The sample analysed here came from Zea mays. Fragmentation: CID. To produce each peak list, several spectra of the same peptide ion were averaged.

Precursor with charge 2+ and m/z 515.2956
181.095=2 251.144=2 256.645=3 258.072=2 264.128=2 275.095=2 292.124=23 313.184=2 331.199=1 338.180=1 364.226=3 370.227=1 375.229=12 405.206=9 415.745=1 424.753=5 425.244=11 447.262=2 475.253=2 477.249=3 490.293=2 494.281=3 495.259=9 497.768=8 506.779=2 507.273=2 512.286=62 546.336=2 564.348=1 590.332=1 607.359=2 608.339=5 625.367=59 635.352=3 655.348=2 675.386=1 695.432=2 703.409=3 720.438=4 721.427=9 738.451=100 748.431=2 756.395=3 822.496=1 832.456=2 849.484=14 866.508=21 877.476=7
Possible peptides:
* YQLIHTVR [near certain, 99%]
PTMs: none | Molecular formula: C47H76N14O12 | Matched intensity: 89% | Bonds covered: 6 of 7 | Order taken from the database: V7-R8
Peak identities: internal-IH at 251.144; y4^2 at 256.645; a2 at 264.128; b2-NH3 at 275.095; b2 at 292.124; y5^2 at 313.184; internal-HTV at 338.180; internal-LIH at 364.226; y3 at 375.229; b3 at 405.206; y7-H2O^2 at 424.753; y7-NH3^2 at 425.244; y4-H2O at 494.281; y4-NH3 at 495.259; precursor-NH3^2 at 506.779; precursor-NH3^2 M+1 at 507.273; y4 at 512.286; y5-H2O at 607.359; y5-NH3 at 608.339; y5 at 625.367; b5 at 655.348; y6-H2O at 720.438; y6-NH3 at 721.427; y6 at 738.451; b6 at 756.395; y7-NH3 at 849.484; y7 at 866.508